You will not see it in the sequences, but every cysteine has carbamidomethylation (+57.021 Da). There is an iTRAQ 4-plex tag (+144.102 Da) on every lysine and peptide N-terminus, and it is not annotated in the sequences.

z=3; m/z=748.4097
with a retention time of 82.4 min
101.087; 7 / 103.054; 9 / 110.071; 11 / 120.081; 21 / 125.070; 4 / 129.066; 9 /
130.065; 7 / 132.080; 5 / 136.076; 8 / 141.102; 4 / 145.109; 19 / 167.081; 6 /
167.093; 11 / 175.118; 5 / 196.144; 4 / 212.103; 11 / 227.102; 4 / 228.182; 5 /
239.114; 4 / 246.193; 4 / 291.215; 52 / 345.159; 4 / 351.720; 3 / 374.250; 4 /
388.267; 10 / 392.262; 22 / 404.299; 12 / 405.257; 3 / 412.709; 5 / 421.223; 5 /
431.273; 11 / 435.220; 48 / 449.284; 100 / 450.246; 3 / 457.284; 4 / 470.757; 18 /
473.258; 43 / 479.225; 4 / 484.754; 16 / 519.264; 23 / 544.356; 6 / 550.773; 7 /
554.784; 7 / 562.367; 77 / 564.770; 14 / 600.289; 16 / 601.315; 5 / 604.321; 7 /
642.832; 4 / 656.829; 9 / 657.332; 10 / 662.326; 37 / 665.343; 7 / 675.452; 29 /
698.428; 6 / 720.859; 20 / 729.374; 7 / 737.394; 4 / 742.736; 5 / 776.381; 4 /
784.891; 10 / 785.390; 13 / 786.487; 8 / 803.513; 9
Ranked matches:
* GRDQGPNVCALQQILGTK: near certain
PTMs: only the fixed ones | Elemental formula: C89[13C]6H163N29[15N]2O29S | Theoretical neutral mass: 2242.2096 Da | Species: Homo sapiens | Residues the ladder does not order: G1-D3, G5-N7
Peaks accounted for:
m/z 145.109: cleaved tag
m/z 212.103: int. PN
m/z 291.215: y1
m/z 345.159: int. CAL
m/z 374.250: y2-H2O
m/z 392.262: y2
m/z 431.273: y3-H2O
m/z 435.220: b7++
m/z 449.284: y3
m/z 457.284: y7-H2O++
m/z 473.258: b3
m/z 484.754: b8++
m/z 544.356: y4-H2O
m/z 562.367: y4
m/z 564.770: b9++
m/z 600.289: b10++
m/z 601.315: b4
m/z 656.829: b11++
m/z 657.332: b11++ iso1
m/z 675.452: y5
m/z 720.859: b12++
m/z 742.736: precursor-NH3+++
m/z 776.381: b13-NH3++
m/z 784.891: b13++
m/z 785.390: b13++ iso1
m/z 786.487: y6-NH3
m/z 803.513: y6

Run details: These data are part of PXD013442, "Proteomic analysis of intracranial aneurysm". Species: Homo sapiens. Recorded for this sample: material: brain vessel tissue; groups in itraq mix: control and three intracranial aneurysm subgroups (pooled). The protease here was trypsin. Mass spectrometer LTQ Orbitrap, fragmentation HCD.